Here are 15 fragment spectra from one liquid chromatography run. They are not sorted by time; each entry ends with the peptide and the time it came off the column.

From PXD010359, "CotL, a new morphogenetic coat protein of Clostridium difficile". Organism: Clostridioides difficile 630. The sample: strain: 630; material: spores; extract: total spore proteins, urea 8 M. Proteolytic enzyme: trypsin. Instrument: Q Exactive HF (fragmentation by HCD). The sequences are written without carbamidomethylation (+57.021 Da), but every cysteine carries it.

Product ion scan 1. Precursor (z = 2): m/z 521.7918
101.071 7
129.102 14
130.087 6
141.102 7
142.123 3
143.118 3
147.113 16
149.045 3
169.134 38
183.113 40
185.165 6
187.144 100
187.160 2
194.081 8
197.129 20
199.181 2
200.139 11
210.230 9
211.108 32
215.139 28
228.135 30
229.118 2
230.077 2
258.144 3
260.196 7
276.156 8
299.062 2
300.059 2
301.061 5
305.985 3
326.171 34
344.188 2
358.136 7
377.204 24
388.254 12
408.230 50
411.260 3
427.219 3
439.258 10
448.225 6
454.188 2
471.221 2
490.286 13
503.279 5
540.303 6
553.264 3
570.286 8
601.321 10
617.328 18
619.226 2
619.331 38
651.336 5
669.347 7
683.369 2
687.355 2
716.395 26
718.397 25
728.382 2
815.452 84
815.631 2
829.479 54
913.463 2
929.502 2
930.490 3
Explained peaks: 147.113 y(1) +K, 276.156 y(2) +E, 377.204 y(3) +T, 490.286 y(4) +I, 619.331 y(5) +E, 718.397 y(6) +V, 815.452 y(7) +P, 408.230 y(7)++, 929.502 y(8) +N, 228.135 b(2) +LN, 129.102 y(1)-H2O, 130.087 y(1)-NH3, 258.144 y(2)-H2O, 601.321 y(5)-H2O, 211.108 b(2)-NH3, 200.139 a(2), 326.171 int PVE, 439.258 int PVEI, 540.303 int PVEIT, 669.347 int PVEITE
Possible peptides:
1. LNPVEITEK (secure, 99%)
Retention time: 44.4 min

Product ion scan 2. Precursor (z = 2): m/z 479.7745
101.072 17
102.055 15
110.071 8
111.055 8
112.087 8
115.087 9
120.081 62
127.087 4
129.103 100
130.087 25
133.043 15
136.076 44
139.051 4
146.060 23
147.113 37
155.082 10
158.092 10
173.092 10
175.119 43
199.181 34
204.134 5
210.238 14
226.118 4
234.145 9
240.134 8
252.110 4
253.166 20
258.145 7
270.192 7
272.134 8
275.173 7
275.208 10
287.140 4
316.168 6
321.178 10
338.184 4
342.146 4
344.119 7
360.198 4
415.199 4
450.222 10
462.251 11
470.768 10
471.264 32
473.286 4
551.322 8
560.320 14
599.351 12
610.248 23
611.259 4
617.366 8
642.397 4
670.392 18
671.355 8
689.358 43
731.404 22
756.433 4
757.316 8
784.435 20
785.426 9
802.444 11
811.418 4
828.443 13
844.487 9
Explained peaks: 175.119 y(1) +R, 360.198 y(3) +AN, 473.286 y(4) +L, 560.320 y(5) +S, 689.358 y(6) +E, 270.192 b(2) +LR, 599.351 b(5) +ESL, 670.392 b(6) +A, 784.435 b(7) +N, 158.092 y(1)-NH3, 272.134 y(2)-NH3, 671.355 y(6)-H2O, 828.443 y(7)-NH3, 253.166 b(2)-NH3, 642.397 a(6), 756.433 a(7), 470.768 parent-H2O++, 471.264 parent-NH3++, 102.055 imm(E), 112.087 imm(R-NH3)
Possible peptides:
1. LRESLANR (secure, 99%)
Retention time: 17.5 min

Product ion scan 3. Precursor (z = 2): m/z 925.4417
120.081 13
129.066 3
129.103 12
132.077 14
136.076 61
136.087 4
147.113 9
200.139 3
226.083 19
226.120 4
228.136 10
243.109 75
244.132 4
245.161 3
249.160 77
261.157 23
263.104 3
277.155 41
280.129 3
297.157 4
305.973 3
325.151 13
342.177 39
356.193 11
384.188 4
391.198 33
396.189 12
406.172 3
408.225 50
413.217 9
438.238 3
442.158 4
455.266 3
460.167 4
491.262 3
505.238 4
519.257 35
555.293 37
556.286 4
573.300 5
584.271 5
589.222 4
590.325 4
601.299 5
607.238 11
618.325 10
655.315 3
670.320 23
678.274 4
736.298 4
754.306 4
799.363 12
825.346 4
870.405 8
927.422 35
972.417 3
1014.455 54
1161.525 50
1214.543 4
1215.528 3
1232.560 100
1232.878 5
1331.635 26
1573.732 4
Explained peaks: 147.113 y(1) +K, 261.157 y(2) +N, 408.225 y(3) +F, 555.293 y(4) +F, 670.320 y(5) +D, 799.363 y(6) +E, 870.405 y(7) +A, 927.422 y(8) +G, 1014.455 y(9) +S, 1161.525 y(10) +F, 1232.560 y(11) +A, 1331.635 y(12) +V, 1573.732 y(14) +NQ, 277.155 b(2) +YI, 391.198 b(3) +N, 519.257 b(4) +Q, 618.325 b(5) +V, 129.103 y(1)-H2O, 244.132 y(2)-NH3, 1214.543 y(11)-H2O, 1215.528 y(11)-NH3, 601.299 b(5)-NH3, 249.160 a(2), 491.262 a(4), 129.066 int GA, 200.139 int IN-CO, 228.136 int IN, 243.109 int NQ, 263.104 int DF, 342.177 int NQV, 356.193 int INQ, 413.217 int NQVA, 120.081 imm(F), 136.076 imm(Y)
Possible peptides:
1. YINQVAFSGAEDFFNK (secure, 99%)
Retention time: 83.9 min

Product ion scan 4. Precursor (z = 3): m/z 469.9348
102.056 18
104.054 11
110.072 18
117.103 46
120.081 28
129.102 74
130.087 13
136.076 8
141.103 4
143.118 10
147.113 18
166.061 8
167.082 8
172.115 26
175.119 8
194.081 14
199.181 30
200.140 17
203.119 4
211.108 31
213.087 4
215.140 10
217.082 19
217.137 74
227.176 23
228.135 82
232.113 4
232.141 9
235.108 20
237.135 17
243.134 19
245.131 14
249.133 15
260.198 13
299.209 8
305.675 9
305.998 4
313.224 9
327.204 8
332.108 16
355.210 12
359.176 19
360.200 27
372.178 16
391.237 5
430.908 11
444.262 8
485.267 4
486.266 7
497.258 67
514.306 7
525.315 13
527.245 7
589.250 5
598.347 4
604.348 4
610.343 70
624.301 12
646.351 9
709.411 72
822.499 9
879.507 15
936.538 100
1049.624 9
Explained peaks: 175.119 y(1) +R, 232.141 y(2) +G, 360.200 y(3) +Q, 497.258 y(4) +H, 249.133 y(4)++, 610.343 y(5) +L, 305.675 y(5)++, 709.411 y(6) +V, 355.210 y(6)++, 822.499 y(7) +I, 936.538 y(9) +GG, 1049.624 y(10) +I, 525.315 y(10)++, 228.135 b(2) +VQ, 359.176 b(3) +M, 646.351 y(12)-NH3++, 211.108 b(2)-NH3, 200.140 a(2), 217.137 int MI-CO, 245.131 int MI, 327.204 int GGIV, 104.054 imm(M), 110.072 imm(H)
Possible peptides:
1. VQMIGGIVLHQGR (secure, 99%)
Retention time: 57.0 min

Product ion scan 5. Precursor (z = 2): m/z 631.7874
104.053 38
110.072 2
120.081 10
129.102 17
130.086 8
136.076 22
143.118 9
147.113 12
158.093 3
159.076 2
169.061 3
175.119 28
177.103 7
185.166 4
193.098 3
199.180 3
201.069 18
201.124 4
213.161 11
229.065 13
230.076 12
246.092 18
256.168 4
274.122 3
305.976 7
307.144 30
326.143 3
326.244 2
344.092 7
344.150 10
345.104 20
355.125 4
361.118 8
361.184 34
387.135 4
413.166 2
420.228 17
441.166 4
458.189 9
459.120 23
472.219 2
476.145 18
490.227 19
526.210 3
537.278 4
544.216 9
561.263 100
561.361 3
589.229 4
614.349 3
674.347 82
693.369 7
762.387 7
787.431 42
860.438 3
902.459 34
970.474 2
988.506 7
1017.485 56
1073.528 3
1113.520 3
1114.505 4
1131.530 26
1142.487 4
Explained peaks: 175.119 y(1) +R, 361.184 y(3) +GE, 490.227 y(4) +E, 561.263 y(5) +A, 674.347 y(6) +I, 787.431 y(7) +L, 902.459 y(8) +D, 1017.485 y(9) +D, 1131.530 y(10) +N, 246.092 b(2) +MN, 361.118 b(3) +D, 476.145 b(4) +D, 589.229 b(5) +L, 158.093 y(1)-NH3, 472.219 y(4)-H2O, 1113.520 y(10)-H2O, 1114.505 y(10)-NH3, 229.065 b(2)-NH3, 344.092 b(3)-NH3, 459.120 b(4)-NH3, 230.076 int ND, 345.104 int NDD, 458.189 int NDDL, 104.053 imm(M)
Possible peptides:
1. MNDDLIAEGER (secure, 99%)
Retention time: 42.4 min

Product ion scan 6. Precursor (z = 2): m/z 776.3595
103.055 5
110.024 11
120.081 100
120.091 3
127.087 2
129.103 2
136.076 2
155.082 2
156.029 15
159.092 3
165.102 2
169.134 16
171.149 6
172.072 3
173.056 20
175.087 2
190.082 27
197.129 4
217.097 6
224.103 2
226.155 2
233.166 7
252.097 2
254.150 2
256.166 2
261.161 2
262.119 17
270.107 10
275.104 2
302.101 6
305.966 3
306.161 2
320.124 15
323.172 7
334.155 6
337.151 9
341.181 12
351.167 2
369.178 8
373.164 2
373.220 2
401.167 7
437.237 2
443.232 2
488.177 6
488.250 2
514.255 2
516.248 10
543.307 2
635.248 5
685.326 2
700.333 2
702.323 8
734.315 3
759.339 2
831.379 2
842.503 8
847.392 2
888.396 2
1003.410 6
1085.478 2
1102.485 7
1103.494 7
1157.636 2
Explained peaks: 190.082 y(2) +NG, 337.151 y(3) +F, 173.056 b(2) +DG, 270.107 b(3) +P, 369.178 b(4) +V, 516.248 b(5) +F, 702.323 b(6) +W, 759.339 b(7) +G, 888.396 b(8) +E, 1003.410 b(9) +D, 1102.485 b(10) +V, 172.072 y(2)-H2O, 320.124 y(3)-NH3, 252.097 b(3)-H2O, 351.167 b(4)-H2O, 341.181 a(4), 488.250 a(5), 127.087 int GP-CO, 155.082 int GP, 169.134 int PV-CO, 197.129 int PV, 233.166 int IF-CO, 254.150 int GPV, 261.161 int IF, 262.119 int FN, 302.101 int GED, 306.161 int FW-CO, 334.155 int FW, 401.167 int GEDV, 488.177 int WGED, 120.081 imm(F), 159.092 imm(W), 1103.494 b(10) iso1
Possible peptides:
1. DGPVFWGEDVIFNG (secure, 99%)
Retention time: 99.2 min

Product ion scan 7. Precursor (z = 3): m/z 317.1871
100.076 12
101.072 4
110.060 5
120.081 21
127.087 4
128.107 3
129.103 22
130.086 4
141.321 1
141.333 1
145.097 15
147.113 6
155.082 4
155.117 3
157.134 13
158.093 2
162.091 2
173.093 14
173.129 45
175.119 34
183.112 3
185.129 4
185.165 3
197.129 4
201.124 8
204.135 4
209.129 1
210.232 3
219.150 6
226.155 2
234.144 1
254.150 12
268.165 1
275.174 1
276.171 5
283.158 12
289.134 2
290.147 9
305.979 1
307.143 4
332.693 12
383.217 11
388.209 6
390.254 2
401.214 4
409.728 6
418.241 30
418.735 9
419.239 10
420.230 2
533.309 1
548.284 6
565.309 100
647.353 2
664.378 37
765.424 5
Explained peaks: 175.119 y(1) +R, 290.147 y(2) +D, 418.241 y(3) +K, 565.309 y(4) +F, 283.158 y(4)++, 664.378 y(5) +V, 332.693 y(5)++, 765.424 y(6) +T, 383.217 y(6)++, 418.735 y(7)++ +A, 185.129 b(2) +LA, 158.093 y(1)-NH3, 401.214 y(3)-NH3, 548.284 y(4)-NH3, 647.353 y(5)-NH3, 409.728 y(7)-H2O++, 268.165 b(3)-H2O, 157.134 a(2), 145.097 int AT-CO, 155.082 int AT-H2O, 173.093 int AT, 173.129 int TV-CO, 183.112 int TV-H2O, 201.124 int TV, 276.171 int FK, 120.081 imm(F), 419.239 y(7)++ iso1
Possible peptides:
1. LATVFKDR (secure, 99%)
Retention time: 28.9 min

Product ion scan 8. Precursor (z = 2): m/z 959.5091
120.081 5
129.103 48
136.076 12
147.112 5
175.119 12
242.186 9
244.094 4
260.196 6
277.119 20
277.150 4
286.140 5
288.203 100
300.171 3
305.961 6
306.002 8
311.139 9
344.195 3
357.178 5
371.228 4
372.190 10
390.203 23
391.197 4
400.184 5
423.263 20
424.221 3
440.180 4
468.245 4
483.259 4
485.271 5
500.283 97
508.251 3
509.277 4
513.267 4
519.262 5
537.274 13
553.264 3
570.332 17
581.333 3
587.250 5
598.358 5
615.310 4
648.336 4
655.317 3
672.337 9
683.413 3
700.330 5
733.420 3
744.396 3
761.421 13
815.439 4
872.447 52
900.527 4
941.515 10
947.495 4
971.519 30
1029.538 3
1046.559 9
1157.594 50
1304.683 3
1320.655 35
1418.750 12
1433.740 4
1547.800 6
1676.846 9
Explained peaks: 175.119 y(1) +R, 288.203 y(2) +L, 500.283 y(4) +PD, 615.310 y(5) +D, 872.447 y(8) +GSL, 971.519 y(9) +V, 1157.594 y(10) +W, 1320.655 y(11) +Y, 1433.740 y(12) +L, 1547.800 y(13) +N, 1676.846 y(14) +E, 242.186 b(2) +IK, 371.228 b(3) +E, 485.271 b(4) +N, 598.358 b(5) +L, 761.421 b(6) +Y, 947.495 b(7) +W, 1046.559 b(8) +V, 1418.750 b(12), 483.259 y(4)-NH3, 468.245 b(4)-NH3, 581.333 b(5)-NH3, 744.396 b(6)-NH3, 1029.538 b(8)-NH3, 733.420 a(6), 244.094 int EN, 357.178 int ENL, 372.190 int KEN, 391.197 int NLY, 136.076 imm(Y)
Possible peptides:
1. IKENLYWVGSLDPDLR (probable, 95%)
Retention time: 81.4 min

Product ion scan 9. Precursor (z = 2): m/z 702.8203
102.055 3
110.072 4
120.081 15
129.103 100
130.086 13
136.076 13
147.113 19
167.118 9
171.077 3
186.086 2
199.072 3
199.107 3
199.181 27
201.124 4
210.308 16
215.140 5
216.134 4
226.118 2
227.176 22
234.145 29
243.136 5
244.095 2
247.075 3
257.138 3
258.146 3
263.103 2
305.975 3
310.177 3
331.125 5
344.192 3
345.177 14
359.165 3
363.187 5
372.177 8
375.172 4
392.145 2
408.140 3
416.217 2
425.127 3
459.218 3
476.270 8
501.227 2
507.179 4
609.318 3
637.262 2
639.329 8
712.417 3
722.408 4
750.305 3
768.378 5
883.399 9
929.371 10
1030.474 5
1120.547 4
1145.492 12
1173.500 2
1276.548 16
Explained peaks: 147.113 y(1) +K, 234.145 y(2) +S, 363.187 y(3) +E, 476.270 y(4) +L, 639.329 y(5) +Y, 768.378 y(6) +E, 883.399 y(7) +D, 1030.474 y(8) +F, 1145.492 y(9) +D, 1276.548 y(10) +M, 375.172 b(3) +KMD, 637.262 b(5) +FD, 929.371 b(7) +EY, 129.103 y(1)-H2O, 130.086 y(1)-NH3, 216.134 y(2)-H2O, 345.177 y(3)-H2O, 215.140 int LE-CO, 243.136 int LE, 247.075 int MD, 263.103 int DF, 392.145 int FDE, 408.140 int DEY, 102.055 imm(E), 120.081 imm(F), 136.076 imm(Y)
Possible peptides:
1. KMDFDEYLESK (secure, 99%)
Retention time: 55.1 min

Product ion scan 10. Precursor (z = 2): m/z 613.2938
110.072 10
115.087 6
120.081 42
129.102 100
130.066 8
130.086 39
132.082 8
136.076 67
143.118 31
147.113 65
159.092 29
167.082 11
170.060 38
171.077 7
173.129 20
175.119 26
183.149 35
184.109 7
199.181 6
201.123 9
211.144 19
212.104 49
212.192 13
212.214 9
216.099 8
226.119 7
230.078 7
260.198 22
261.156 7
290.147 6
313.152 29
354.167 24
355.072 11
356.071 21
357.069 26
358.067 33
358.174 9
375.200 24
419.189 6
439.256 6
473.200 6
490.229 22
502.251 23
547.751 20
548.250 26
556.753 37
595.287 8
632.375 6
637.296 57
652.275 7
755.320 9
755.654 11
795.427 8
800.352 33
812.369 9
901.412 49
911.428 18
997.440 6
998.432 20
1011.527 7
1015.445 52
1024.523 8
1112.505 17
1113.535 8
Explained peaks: 147.113 y(1) +K, 261.156 y(2) +N, 375.200 y(3) +N, 490.229 y(4) +D, 637.296 y(5) +F, 800.352 y(6) +Y, 901.412 y(7) +T, 1015.445 y(8) +N, 1112.505 y(9) +P, 556.753 y(9)++, 211.144 b(2) +LP, 129.102 y(1)-H2O, 130.086 y(1)-NH3, 358.174 y(3)-NH3, 473.200 y(4)-NH3, 997.440 y(8)-H2O, 998.432 y(8)-NH3, 547.751 y(9)-H2O++, 548.250 y(9)-NH3++, 183.149 a(2), 184.109 int PN-CO, 212.104 int PN, 216.099 int NT, 230.078 int DN, 313.152 int PNT, 120.081 imm(F), 136.076 imm(Y)
Possible peptides:
1. LPNTYFDNNK (secure, 99%)
Retention time: 41.9 min

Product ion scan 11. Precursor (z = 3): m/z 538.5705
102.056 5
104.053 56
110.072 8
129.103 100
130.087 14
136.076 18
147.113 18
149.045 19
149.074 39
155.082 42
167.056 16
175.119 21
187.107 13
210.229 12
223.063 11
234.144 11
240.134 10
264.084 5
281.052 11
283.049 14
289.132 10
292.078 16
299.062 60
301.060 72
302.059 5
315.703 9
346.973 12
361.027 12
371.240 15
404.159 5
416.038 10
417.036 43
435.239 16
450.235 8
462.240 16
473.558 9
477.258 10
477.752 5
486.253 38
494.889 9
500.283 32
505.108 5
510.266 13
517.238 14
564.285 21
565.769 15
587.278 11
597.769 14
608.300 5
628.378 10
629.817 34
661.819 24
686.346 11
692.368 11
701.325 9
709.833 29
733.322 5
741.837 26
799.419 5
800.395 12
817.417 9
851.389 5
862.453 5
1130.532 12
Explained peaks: 175.119 y(1) +R, 435.239 y(3) +LM[Oxidation], 564.285 y(4) +E, 692.368 y(5) +K, 597.769 y(9)++, 661.819 y(10)++ +K, 741.837 y(11)++ +C, 494.889 y(11)+++, 292.078 b(2) +MC, 371.240 y(3)-CH4SO, 500.283 y(4)-CH4SO, 628.378 y(5)-CH4SO, 1130.532 y(9)-CH4SO, 565.769 y(9)-CH4SO++, 629.817 y(10)-CH4SO++, 709.833 y(11)-CH4SO++, 733.322 y(11)-NH3++, 264.084 a(2), 517.238 parent-CH4SO+++, 102.056 imm(E), 104.053 imm(M)
Possible peptides:
1. MCKDEEEKELM[Oxidation]R (secure, 99%)
Retention time: 17.4 min

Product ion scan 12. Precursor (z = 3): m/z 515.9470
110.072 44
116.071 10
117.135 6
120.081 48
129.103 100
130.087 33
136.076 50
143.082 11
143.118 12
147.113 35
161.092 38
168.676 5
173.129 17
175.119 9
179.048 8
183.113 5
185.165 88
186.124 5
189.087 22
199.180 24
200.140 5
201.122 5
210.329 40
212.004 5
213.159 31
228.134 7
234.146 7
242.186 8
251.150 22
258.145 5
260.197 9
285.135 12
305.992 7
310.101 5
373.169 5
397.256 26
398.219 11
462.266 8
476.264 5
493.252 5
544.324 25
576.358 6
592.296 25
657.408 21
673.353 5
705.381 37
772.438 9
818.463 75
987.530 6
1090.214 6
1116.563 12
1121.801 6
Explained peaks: 147.113 y(1) +K, 260.197 y(2) +L, 397.256 y(3) +H, 544.324 y(4) +F, 657.408 y(5) +L, 772.438 y(6) +D, 987.530 y(8) +NT, 1116.563 y(9) +E, 189.087 b(2) +TS, 673.353 b(6), 129.103 y(1)-H2O, 130.087 y(1)-NH3, 242.186 y(2)-H2O, 161.092 a(2), 398.219 int LFH, 110.072 imm(H), 120.081 imm(F)
Possible peptides:
1. TSLKENTDLFHLK (secure, 99%)
Retention time: 49.8 min

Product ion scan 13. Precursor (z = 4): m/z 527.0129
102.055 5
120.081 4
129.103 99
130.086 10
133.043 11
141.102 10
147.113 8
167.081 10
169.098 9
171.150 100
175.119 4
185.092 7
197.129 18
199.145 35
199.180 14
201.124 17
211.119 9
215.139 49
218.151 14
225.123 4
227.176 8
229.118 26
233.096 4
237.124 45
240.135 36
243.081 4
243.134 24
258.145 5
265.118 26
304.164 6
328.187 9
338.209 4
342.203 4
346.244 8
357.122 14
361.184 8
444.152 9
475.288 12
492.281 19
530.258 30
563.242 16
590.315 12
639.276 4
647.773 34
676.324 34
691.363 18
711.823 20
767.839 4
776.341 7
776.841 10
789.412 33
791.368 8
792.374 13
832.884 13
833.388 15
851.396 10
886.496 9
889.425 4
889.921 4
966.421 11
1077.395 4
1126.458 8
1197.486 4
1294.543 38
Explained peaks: 147.113 y(1) +K, 218.151 y(2) +A, 346.244 y(3) +K, 475.288 y(4) +E, 590.315 y(5) +D, 691.363 y(6) +T, 851.396 y(7) +C, 966.421 y(8) +D, 1126.458 y(9) +C, 1197.486 y(10) +A, 1294.543 y(11) +P, 647.773 y(11)++, 711.823 y(12)++ +K, 776.341 y(13)++ +E, 832.884 y(14)++ +L, 889.425 y(15)++ +L, 199.145 b(2) +VV, 328.187 b(3) +E, 129.103 y(1)-H2O, 130.086 y(1)-NH3, 201.124 y(2)-NH3, 833.388 y(7)-H2O, 767.839 y(13)-NH3++, 171.150 a(2), 342.203 int VEL, 444.152 int PACD, 102.055 imm(E), 133.043 imm(C(cam)), 776.841 y(13)++ iso1, 889.921 y(15)++ iso1
Possible peptides:
1. VVELLEKPACDCTDEKAK (secure, 99%)
Retention time: 37.8 min

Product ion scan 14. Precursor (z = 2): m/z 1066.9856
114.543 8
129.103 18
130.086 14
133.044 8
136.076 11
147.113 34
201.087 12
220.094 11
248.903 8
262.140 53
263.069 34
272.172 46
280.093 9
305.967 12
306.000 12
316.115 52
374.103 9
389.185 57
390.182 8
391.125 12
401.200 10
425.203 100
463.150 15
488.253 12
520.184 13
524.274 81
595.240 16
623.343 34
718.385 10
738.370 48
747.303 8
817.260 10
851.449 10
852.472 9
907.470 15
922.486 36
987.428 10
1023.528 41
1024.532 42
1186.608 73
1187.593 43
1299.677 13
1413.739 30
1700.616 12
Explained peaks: 147.113 y(1) +K, 262.140 y(2) +D, 425.203 y(3) +Y, 524.274 y(4) +V, 623.343 y(5) +V, 738.370 y(6) +D, 851.449 y(7) +I, 922.486 y(8) +A, 1023.528 y(9) +T, 1186.608 y(10) +Y, 1299.677 y(11) +L, 1413.739 y(12) +N, 201.087 b(2) +AE, 316.115 b(3) +D, 463.150 b(4) +M[Oxidation], 129.103 y(1)-H2O, 130.086 y(1)-NH3, 817.260 b(7)-NH3, 263.069 int DM[Oxidation], 391.125 int DM[Oxidation]Q, 136.076 imm(Y), 1024.532 y(9) iso1
Possible peptides:
1. AEDM[Oxidation]QENLYTAIDVVYDK (secure, 99%)
Retention time: 82.4 min

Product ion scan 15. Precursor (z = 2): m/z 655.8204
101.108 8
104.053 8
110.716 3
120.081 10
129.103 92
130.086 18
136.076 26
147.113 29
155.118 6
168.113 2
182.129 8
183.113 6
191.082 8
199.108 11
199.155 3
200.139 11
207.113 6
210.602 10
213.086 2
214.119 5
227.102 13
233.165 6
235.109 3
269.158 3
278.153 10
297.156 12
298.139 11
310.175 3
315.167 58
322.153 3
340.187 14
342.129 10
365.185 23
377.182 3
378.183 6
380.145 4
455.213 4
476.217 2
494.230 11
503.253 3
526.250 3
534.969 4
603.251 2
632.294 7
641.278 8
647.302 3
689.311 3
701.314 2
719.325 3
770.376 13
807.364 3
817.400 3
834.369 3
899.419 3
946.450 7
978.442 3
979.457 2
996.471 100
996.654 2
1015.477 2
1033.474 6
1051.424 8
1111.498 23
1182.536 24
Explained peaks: 147.113 y(1) +K, 278.153 y(2) +M, 365.185 y(3) +S, 494.230 y(4) +E, 770.376 y(6) +IY, 899.419 y(7) +E, 996.471 y(8) +P, 1111.498 y(9) +D, 1182.536 y(10) +A, 200.139 b(2) +KA, 315.167 b(3) +D, 946.450 b(8), 129.103 y(1)-H2O, 130.086 y(1)-NH3, 476.217 y(4)-H2O, 377.182 y(6)-NH3++, 182.129 b(2)-H2O, 183.113 b(2)-NH3, 297.156 b(3)-H2O, 298.139 b(3)-NH3, 1015.477 b(9)-H2O, 101.108 a(1), 647.302 parent-NH3++, 199.108 int PE-CO, 213.086 int DP, 227.102 int PE, 340.187 int PEI, 342.129 int DPE, 380.145 int YES, 455.213 int DPEI, 503.253 int PEIY, 632.294 int PEIYE, 719.325 int PEIYES, 104.053 imm(M), 136.076 imm(Y)
Possible peptides:
1. KADPEIYESMK (secure, 99%)
Retention time: 31.9 min